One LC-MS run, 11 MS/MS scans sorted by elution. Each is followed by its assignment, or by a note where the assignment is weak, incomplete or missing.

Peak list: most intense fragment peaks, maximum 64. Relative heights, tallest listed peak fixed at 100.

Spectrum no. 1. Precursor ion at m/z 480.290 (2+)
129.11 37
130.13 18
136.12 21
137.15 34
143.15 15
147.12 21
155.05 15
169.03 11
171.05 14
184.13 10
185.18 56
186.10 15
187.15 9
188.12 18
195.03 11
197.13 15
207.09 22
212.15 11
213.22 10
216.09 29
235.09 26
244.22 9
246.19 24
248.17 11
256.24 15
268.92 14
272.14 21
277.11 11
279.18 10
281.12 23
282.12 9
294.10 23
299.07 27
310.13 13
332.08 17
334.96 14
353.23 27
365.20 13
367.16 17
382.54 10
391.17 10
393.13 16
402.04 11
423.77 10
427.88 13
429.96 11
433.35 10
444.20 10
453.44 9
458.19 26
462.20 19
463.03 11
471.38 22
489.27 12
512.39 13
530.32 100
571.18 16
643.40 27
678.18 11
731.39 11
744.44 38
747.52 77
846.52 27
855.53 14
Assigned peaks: y_1 +K(+8.01) at 155.05 | y_2 +T at 256.24 | y_3 +P at 353.23 | y_4 +K(+8.01) at 489.27 | y_6 +EE at 747.52 | y_7 +V at 846.52 | y_1-H2O at 137.15 | a_2 at 185.18
Best hit: LVEEK(+8.01)PTK(+8.01) (almost certain, 99%)

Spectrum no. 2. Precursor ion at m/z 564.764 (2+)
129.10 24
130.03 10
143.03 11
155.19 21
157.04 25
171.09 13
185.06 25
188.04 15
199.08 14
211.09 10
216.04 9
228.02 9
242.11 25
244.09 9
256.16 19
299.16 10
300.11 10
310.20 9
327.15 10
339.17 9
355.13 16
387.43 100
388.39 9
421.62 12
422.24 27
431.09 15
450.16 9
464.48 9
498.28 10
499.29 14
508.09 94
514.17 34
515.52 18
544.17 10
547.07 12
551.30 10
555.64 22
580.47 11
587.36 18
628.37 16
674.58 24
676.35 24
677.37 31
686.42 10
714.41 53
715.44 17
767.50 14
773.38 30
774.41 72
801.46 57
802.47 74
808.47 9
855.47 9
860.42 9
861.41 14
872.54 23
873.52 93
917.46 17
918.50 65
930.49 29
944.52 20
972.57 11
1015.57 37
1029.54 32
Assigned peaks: y_1 +R(+10.01) at 185.06 | y_4 +IC(+57.02)E at 587.36 | y_5 +V at 686.42 | y_6 +D at 801.46 | y_7 +E at 930.49 | y_8 2+ +P at 514.17 | b_2 +TP at 199.08 | b_8 at 944.52 | b_3-H2O at 310.20 | a_2 at 171.09 | a_3 at 300.11
Best hit: TPEDVIC(+57.02)ER(+10.01) (highly likely, 85%)

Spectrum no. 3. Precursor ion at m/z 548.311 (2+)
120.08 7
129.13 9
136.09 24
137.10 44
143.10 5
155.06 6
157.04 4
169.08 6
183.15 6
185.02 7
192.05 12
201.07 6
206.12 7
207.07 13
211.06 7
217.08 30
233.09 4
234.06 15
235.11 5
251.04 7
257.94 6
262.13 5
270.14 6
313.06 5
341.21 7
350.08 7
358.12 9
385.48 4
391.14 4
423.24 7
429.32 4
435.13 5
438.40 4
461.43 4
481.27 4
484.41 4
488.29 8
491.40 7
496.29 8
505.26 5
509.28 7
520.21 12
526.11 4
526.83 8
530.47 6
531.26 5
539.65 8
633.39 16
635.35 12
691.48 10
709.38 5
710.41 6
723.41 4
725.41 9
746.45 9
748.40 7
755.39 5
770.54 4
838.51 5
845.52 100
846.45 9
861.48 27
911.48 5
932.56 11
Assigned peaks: y_1 +K(+8.01) at 155.06 | y_2 +D at 270.14 | y_3 +A at 341.21 | y_4 +F at 488.29 | y_5 +F at 635.35 | y_6 +L at 748.40 | y_7 +P at 845.52 | b_2 +NK(+8.01) at 251.04 | b_4 +PL at 461.43 | b_6 +FF at 755.39 | y_1-H2O at 137.10 | b_2-H2O at 233.09 | b_2-NH3 at 234.06 | precursor-H2O 2+ at 539.65 | immonium F at 120.08 | y_7 isotope at 846.45
Best hit: NK(+8.01)PLFFADK(+8.01) (almost certain, 99%)

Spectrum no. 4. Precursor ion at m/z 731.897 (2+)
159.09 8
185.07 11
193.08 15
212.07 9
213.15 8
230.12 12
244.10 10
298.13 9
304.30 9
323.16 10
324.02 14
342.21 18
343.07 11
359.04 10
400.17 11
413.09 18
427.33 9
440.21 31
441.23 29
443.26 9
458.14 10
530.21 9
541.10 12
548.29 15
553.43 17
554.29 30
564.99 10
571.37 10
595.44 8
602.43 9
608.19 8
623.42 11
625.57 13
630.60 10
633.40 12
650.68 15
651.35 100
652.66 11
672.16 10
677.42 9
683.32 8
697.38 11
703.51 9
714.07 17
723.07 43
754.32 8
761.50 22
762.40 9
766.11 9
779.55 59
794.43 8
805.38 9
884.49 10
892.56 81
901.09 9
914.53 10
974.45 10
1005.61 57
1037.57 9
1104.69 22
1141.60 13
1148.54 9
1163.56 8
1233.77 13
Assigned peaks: y_1 +R(+10.01) at 185.07 | y_6 at 651.35 | y_7 +Q at 779.55 | y_8 +L at 892.56 | y_9 +L at 1005.61 | y_10 +V at 1104.69 | y_11 +E at 1233.77 | b_2 +QT at 230.12 | b_4 +EV at 458.14 | b_5 +L at 571.37 | y_6-H2O at 633.40 | b_2-H2O at 212.07 | b_3-NH3 at 342.21 | b_7-H2O at 794.43 | y_4 or b_4-H2O at 440.21 | y_5 or b_5-NH3 at 554.29 | precursor-H2O 2+ at 723.07
Best hit: QTEVLLQPNPSAR(+10.01) (almost certain, 99%)

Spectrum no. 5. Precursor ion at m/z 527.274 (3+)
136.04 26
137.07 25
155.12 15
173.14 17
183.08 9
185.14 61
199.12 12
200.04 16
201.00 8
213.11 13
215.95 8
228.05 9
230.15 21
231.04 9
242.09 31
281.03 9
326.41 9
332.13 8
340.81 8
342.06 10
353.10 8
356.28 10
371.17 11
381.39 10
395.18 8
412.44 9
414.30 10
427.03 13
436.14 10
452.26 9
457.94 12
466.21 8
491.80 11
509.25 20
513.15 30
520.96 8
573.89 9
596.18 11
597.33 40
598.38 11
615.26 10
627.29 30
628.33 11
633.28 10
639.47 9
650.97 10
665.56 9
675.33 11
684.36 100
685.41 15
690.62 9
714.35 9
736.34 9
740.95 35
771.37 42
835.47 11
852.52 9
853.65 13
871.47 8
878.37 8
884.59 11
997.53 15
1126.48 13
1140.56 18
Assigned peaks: y_1 +K(+8.01) at 155.12 | y_2 +S at 242.09 | y_3 +E at 371.17 | y_5 +PE at 597.33 | y_7 +R(+10.01)D at 878.37 | y_8 2+ +F at 513.15 | y_9 +D at 1140.56 | y_10 2+ +I at 627.29 | y_11 2+ +N at 684.36 | y_12 2+ +I at 740.95 | b_2 +VI at 213.11 | a_2 at 185.14 | y_5 isotope at 598.38
Best hit: VINIDFR(+10.01)DPEESK(+8.01) (almost certain, 99%)

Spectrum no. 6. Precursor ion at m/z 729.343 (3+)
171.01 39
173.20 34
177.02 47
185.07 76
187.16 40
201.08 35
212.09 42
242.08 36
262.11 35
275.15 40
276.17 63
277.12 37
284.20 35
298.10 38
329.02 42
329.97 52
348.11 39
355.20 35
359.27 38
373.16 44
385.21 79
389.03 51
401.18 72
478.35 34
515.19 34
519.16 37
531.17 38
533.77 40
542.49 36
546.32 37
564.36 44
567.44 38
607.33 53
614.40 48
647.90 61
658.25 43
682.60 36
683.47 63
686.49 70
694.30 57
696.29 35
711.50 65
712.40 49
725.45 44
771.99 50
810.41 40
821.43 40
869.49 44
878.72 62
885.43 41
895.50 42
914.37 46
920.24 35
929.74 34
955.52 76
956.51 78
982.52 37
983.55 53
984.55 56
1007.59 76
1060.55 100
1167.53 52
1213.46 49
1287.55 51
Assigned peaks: y_2 +SK(+8.01) at 242.08 | y_3 +M at 373.16 | y_5 +AA at 515.19 | y_6 +V at 614.40 | y_10 2+ at 533.77 | y_11 +T at 1167.53 | y_14 2+ +EFV at 771.99 | y_15 2+ +V at 821.43 | y_17 2+ +AD at 914.37 | y_19 2+ +GE at 1007.59 | b_2 +AT at 173.20 | b_4 +GE at 359.27 | b_13 2+ at 694.30
Best hit: ATGEADVEFVTHEDAVAAMSK(+8.01) (almost certain, 99%)

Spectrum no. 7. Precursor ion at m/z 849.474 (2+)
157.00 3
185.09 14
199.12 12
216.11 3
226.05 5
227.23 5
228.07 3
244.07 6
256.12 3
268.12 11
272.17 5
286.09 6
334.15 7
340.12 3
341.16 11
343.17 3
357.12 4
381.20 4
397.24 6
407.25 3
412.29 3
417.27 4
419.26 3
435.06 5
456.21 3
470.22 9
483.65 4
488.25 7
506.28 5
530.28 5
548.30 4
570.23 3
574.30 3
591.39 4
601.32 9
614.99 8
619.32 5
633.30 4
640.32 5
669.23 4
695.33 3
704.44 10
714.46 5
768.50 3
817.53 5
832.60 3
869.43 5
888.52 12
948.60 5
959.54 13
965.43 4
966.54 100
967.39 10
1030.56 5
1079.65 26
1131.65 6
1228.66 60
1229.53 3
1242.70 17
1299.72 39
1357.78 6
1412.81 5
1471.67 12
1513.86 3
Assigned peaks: y_3 +VLR(+10.01) at 397.24 | y_5 +QD at 640.32 | y_6 +Q at 768.50 | y_7 +T at 869.43 | y_8 +P at 966.54 | y_9 +L at 1079.65 | y_10 +Y at 1242.70 | y_11 +G at 1299.72 | y_12 +L at 1412.81 | b_3 +IAT at 286.09 | b_5 +LG at 456.21 | b_6 +Y at 619.32 | y_8-H2O at 948.60 | b_3-H2O at 268.12 | b_4-H2O at 381.20 | b_6-H2O at 601.32 | b_7-H2O at 714.46 | a_6 at 591.39 | a_7 at 704.44 | a_10 at 1030.56 | y_1 or b_2 at 185.09 | y_8 isotope at 967.39
Best hit: IATLGYLPTQQDVLR(+10.01) (almost certain, 99%)

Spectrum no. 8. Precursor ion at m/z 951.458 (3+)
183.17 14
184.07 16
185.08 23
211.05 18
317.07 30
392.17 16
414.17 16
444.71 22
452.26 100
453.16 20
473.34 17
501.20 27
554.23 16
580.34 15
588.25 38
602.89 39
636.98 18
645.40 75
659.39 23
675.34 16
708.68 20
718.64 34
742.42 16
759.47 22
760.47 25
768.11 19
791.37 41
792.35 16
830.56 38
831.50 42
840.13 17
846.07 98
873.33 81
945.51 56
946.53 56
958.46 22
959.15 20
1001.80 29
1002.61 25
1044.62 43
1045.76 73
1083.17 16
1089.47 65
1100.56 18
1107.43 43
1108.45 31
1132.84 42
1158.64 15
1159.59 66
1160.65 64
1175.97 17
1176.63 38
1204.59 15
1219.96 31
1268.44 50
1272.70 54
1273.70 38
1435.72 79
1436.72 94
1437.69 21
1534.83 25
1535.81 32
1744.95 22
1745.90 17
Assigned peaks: none made
Best hit: no confident match

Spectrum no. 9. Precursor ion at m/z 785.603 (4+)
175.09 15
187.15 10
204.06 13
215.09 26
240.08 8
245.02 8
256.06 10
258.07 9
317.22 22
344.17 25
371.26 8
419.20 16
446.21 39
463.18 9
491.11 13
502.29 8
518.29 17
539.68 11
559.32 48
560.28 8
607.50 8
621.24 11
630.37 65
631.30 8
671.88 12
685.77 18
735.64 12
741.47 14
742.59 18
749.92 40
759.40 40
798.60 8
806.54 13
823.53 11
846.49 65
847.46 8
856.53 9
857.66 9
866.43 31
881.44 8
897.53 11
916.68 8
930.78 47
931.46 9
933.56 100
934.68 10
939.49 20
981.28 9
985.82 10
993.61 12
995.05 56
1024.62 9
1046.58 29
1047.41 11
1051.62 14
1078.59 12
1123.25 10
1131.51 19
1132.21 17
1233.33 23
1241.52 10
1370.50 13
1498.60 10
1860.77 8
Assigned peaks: y_1 +R at 175.09 | y_3 +AA at 317.22 | y_4 +E at 446.21 | y_5 +L at 559.32 | y_6 +A at 630.37 | y_7 +E at 759.40 | y_8 +S at 846.49 | y_9 +S at 933.56 | y_10 +L at 1046.58 | y_14 2+ at 798.60 | b_2 +VD at 215.09 | b_3 +E at 344.17 | b_4 +F at 491.11 | b_11 2+ at 671.88 | y_7-H2O 2+ at 371.26 | a_2 at 187.15 | a_4 at 463.18 | y_19 3+ or y_7-H2O at 741.47 | y_20-NH3 2+ or y_20-H2O 2+ at 1131.51 | y_6 isotope at 631.30 | y_8 isotope at 847.46 | y_9 isotope at 934.68
Best hit: VDEFPLC(+57.02)GH(+57.02)MVSDEYEQLSSEALEAAR (less likely, 35%) / VDEFPLC(+57.02)GHM(+57.02)VSDEYEQLSSEALEAAR (less likely, 25%)

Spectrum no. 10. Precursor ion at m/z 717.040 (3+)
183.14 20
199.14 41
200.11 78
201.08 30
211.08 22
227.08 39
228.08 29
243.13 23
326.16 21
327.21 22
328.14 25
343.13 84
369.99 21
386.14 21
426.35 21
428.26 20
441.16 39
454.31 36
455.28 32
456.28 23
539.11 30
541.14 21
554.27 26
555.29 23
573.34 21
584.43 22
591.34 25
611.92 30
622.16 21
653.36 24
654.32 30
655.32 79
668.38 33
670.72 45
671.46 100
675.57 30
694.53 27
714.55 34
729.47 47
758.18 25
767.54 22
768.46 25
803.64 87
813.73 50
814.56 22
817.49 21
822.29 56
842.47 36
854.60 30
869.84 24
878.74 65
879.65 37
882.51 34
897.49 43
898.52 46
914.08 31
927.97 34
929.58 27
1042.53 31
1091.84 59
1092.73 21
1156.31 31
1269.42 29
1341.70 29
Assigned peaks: y_5 at 584.43 | y_6 +A at 655.32 | y_6 2+ at 328.14 | y_7 +L at 768.46 | y_8 +N at 882.51 | y_11 +EEE at 1269.42 | b_5 at 426.35 | b_7 +LE at 668.38 | b_8 +V at 767.54 | a_4 at 327.21
Best hit: VAIAALEVLEEENLAENADK(+8.01) (highly likely, 90%)

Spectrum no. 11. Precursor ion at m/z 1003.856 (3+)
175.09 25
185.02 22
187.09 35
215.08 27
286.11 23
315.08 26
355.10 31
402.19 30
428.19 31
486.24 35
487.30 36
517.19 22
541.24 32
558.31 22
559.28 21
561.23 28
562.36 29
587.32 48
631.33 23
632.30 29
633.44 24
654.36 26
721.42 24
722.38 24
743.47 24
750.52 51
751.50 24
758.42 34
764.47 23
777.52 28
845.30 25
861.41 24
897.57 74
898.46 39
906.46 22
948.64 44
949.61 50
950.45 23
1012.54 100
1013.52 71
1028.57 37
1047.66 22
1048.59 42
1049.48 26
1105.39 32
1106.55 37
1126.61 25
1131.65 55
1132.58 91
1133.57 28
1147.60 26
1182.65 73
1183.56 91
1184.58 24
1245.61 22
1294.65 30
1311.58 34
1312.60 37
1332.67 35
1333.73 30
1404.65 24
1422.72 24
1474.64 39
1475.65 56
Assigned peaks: none made
Best hit: no reliable match

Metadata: The material is from Homo sapiens. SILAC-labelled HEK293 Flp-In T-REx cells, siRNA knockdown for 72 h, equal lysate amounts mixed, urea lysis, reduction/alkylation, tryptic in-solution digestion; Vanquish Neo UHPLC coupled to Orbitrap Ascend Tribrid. Sample conditions: strain: HEK293 Flp-In T-REx; material: whole cell lysate; medium: SILAC DMEM high glucose with 10% dialyzed FBS; time: 72 h after siRNA transfection; silac mix: TRABD siRNA versus non-targeting siRNA. The proteins were cleaved with trypsin. Which instrument and fragmentation? Orbitrap Ascend and HCD. Fragment tolerance: 0.5 m/z.